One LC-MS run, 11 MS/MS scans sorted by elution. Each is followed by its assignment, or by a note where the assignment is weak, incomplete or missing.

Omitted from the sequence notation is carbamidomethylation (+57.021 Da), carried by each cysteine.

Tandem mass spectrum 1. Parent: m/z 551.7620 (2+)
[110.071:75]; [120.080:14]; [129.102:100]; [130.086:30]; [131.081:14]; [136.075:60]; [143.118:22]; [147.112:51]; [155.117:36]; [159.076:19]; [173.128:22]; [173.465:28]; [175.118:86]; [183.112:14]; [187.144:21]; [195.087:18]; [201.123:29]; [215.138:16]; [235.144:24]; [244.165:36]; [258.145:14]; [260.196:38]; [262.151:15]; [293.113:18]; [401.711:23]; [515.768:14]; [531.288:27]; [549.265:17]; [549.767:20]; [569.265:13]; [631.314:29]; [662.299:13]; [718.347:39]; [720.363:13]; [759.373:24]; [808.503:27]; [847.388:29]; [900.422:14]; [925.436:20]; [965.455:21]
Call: HGVSPDEAYK - 0.90
Modified residues: none
Backbone bonds with an ion: 3 of 9
Order taken from the database: V3-Y9
Peak identities:
m/z 147.112: y1
m/z 965.455: y9
m/z 195.087: b2
m/z 129.102: y1-H2O
m/z 130.086: y1-NH3
m/z 110.071: imm. H
m/z 136.075: imm. Y

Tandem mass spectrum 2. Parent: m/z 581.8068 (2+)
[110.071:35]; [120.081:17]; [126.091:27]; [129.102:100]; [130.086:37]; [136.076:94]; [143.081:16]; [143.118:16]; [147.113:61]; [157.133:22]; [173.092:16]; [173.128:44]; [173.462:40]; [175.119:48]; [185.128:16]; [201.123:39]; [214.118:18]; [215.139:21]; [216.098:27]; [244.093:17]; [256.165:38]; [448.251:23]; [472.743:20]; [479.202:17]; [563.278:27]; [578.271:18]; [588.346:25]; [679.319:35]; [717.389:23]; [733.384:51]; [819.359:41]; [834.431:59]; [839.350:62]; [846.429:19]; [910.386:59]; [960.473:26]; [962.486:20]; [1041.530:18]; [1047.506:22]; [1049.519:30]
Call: ISQTGLDATTR - 0.99
Modified residues: none
Backbone bonds with an ion: 7 of 10
Order taken from the database: G5-L6, A8-T10
Peak identities:
m/z 175.119: y1
m/z 448.251: y4
m/z 563.278: y5
m/z 733.384: y7
m/z 834.431: y8
m/z 962.486: y9
m/z 1049.519: y10
m/z 201.123: b2
m/z 472.743: y9-H2O++
m/z 173.128: a2

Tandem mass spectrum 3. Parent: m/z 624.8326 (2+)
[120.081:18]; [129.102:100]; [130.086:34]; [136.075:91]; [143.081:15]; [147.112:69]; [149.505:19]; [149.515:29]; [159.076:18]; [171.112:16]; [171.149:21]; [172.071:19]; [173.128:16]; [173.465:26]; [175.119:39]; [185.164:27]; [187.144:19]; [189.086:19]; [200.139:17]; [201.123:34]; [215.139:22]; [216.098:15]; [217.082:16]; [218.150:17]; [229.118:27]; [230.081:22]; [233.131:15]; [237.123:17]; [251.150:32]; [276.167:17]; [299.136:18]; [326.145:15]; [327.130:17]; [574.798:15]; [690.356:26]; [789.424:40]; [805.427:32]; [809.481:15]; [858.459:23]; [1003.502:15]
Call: STGTIVGHYSVK - 0.90
Modified residues: none
Backbone bonds with an ion: 4 of 11
Order taken from the database: S1-T2, G3-I5, G7-V11
Peak identities:
m/z 147.112: y1
m/z 690.356: y6
m/z 789.424: y7
m/z 189.086: b2
m/z 129.102: y1-H2O
m/z 130.086: y1-NH3
m/z 136.075: imm. Y

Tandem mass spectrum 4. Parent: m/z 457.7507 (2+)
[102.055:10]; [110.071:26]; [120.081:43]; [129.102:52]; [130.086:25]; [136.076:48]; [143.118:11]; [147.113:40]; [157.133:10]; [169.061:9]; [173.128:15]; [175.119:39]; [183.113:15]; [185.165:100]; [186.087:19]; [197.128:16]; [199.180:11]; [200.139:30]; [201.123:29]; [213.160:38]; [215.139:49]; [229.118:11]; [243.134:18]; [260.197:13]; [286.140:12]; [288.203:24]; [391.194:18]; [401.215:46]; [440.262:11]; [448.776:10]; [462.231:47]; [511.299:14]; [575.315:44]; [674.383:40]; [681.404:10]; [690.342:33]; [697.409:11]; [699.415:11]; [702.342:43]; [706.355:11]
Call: VLSVDPER - 0.80; else another sequence or form - 0.20
Peak identities:
m/z 175.119: y1
m/z 401.215: y3
m/z 702.342: y6
m/z 213.160: b2
m/z 185.165: a2
m/z 102.055: imm. E

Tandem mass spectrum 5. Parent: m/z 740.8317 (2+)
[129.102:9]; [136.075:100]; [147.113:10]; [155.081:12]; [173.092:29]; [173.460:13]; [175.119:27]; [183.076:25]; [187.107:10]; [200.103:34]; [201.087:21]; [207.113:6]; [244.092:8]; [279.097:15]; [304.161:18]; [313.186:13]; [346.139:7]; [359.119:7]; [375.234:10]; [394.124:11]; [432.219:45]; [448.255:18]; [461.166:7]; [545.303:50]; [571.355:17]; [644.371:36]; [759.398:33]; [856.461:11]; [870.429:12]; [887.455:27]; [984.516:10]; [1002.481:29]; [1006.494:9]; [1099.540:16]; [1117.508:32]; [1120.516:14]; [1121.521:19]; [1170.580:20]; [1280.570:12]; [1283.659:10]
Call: EAYDDQDVIQER - 0.99
Modified residues: none
Backbone bonds with an ion: 10 of 11
Order taken from the database: E1-A2
Peak identities:
m/z 175.119: y1
m/z 304.161: y2
m/z 432.219: y3
m/z 545.303: y4
m/z 644.371: y5
m/z 759.398: y6
m/z 887.455: y7
m/z 1002.481: y8
m/z 1117.508: y9
m/z 1280.570: y10
m/z 201.087: b2
m/z 870.429: y7-NH3
m/z 183.076: b2-H2O
m/z 346.139: b3-H2O
m/z 461.166: b4-H2O
m/z 173.092: a2
m/z 244.092: int. DQ
m/z 279.097: int. YD
m/z 359.119: int. DDQ
m/z 394.124: int. YDD
m/z 136.075: imm. Y

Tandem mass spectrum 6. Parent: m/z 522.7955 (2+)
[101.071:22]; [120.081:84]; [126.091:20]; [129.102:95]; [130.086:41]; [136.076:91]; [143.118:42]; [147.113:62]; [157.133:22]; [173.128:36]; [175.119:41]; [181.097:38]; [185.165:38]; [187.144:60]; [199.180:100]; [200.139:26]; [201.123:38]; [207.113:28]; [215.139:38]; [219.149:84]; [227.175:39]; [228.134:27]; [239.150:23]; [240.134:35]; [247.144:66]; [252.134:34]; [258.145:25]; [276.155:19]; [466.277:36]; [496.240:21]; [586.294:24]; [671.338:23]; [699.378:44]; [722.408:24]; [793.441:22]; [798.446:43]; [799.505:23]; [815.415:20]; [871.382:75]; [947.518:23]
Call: VFVLEANPR - 0.99
Modified residues: none
Backbone bonds with an ion: 4 of 8
Order taken from the database: V1-F2, E5-P8
Peak identities:
m/z 175.119: y1
m/z 586.294: y5
m/z 699.378: y6
m/z 798.446: y7
m/z 247.144: b2
m/z 219.149: a2
m/z 120.081: imm. F

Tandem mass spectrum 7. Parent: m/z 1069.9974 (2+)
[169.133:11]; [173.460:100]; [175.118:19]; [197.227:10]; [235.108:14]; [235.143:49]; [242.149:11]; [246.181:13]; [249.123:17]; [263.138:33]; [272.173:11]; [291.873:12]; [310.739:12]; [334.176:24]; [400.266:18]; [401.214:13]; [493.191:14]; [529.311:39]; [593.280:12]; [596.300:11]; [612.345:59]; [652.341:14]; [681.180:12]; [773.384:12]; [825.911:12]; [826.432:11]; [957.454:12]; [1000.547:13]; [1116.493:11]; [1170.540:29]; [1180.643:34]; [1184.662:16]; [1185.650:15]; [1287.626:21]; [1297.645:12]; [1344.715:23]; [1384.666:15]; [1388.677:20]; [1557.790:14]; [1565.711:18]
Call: FTEDVYTIVDNDDPDKPR - 0.90
Modified residues: none
Backbone bonds with an ion: 8 of 17
Order taken from the database: F1-T2, E3-D4, V5-Y6, T7-I8, V9-D13, P14-D15
Peak identities:
m/z 175.118: y1
m/z 272.173: y2
m/z 400.266: y3
m/z 612.345: y5
m/z 1170.540: y10
m/z 1384.666: y12
m/z 249.123: b2
m/z 493.191: b4

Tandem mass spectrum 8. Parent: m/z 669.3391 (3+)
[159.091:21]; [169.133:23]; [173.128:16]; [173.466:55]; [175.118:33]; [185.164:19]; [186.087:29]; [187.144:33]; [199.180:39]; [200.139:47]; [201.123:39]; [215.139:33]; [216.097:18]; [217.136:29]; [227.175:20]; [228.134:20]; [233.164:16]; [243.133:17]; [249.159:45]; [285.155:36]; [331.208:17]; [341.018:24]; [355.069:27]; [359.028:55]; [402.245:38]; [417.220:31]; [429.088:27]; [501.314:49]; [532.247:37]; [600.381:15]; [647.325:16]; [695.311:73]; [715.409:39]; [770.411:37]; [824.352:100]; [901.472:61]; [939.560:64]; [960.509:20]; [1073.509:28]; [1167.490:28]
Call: LMGEFLTNAQGEDVVAGVR - 0.90
Modified residues: none
Backbone bonds with an ion: 7 of 18
Order taken from the database: L1-Q10, G11-E12, G17-V18
Peak identities:
m/z 175.118: y1
m/z 331.208: y3
m/z 402.245: y4
m/z 501.314: y5
m/z 600.381: y6
m/z 715.409: y7
m/z 901.472: y9
m/z 217.136: a2
m/z 228.134: int. VAG

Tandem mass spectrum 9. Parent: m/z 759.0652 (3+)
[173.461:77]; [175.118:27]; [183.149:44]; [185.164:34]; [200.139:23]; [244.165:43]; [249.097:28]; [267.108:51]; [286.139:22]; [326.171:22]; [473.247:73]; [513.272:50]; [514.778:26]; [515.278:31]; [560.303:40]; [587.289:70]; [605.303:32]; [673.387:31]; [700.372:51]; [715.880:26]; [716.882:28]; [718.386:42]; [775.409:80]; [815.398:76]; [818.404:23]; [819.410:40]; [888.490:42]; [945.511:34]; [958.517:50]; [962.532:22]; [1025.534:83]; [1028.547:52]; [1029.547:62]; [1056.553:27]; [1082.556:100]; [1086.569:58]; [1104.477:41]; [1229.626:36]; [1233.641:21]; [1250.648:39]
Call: EHPVAALGIGTFGPIDINPNSR - 0.99
Modified residues: none
Backbone bonds with an ion: 14 of 21
Order taken from the database: E1-H2, P3-A6, P14-I15, P19-S21
Peak identities:
m/z 175.118: y1
m/z 473.247: y4
m/z 587.289: y5
m/z 700.372: y6
m/z 815.398: y7
m/z 1025.534: y9
m/z 513.272: y9++
m/z 1082.556: y10
m/z 1229.626: y11
m/z 267.108: b2
m/z 605.303: b6
m/z 718.386: b7
m/z 775.409: b8
m/z 888.490: b9
m/z 945.511: b10
m/z 1250.648: b13
m/z 249.097: b2-H2O
m/z 1028.547: b11-H2O
m/z 514.778: b11-H2O++
m/z 326.171: int. PID
m/z 515.278: b11-H2O++ isotope
m/z 1029.547: b11-H2O isotope

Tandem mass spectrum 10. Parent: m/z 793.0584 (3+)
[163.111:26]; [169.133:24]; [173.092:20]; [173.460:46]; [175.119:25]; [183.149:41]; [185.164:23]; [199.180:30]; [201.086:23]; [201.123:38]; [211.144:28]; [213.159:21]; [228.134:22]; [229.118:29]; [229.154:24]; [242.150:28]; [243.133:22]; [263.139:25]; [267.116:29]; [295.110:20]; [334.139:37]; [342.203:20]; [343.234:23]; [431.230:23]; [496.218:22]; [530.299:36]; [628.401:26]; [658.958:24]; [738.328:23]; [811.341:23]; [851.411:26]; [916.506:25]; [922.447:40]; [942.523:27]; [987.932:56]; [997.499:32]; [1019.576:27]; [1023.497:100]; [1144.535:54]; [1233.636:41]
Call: KLTYTQFDM(ox)PLTAIEDFAEK - 0.90
Modified residues: oxidation on M9
Backbone bonds with an ion: 7 of 19
Order taken from the database: K1-T3, Y4-D8, P10-L11, E15-K20
Peak identities:
m/z 738.328: y6
m/z 851.411: y7
m/z 922.447: y8
m/z 1023.497: y9
m/z 1233.636: y11
m/z 343.234: b3
m/z 997.499: b8
m/z 1144.535: b9
m/z 334.139: int. DFA

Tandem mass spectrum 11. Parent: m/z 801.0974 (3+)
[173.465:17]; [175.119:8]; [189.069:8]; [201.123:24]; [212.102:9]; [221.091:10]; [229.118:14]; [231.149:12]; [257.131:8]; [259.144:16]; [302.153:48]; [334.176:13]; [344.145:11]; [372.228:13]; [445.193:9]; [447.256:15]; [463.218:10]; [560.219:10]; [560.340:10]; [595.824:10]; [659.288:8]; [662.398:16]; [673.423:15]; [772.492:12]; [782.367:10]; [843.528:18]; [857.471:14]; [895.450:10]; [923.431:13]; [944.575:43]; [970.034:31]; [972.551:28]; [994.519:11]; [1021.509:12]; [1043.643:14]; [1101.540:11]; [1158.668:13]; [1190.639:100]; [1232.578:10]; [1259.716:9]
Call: YGIEPLVTLSHYETPLSLVNR - 0.60; else another sequence or form - 0.40
Peak identities:
m/z 175.119: y1
m/z 970.034: y17++
m/z 221.091: b2
m/z 334.176: b3
m/z 463.218: b4

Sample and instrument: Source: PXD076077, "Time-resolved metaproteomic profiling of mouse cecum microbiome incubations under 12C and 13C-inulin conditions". The proteins were cleaved with trypsin. The measurements used Orbitrap Fusion as the mass spectrometer and HCD for fragmentation.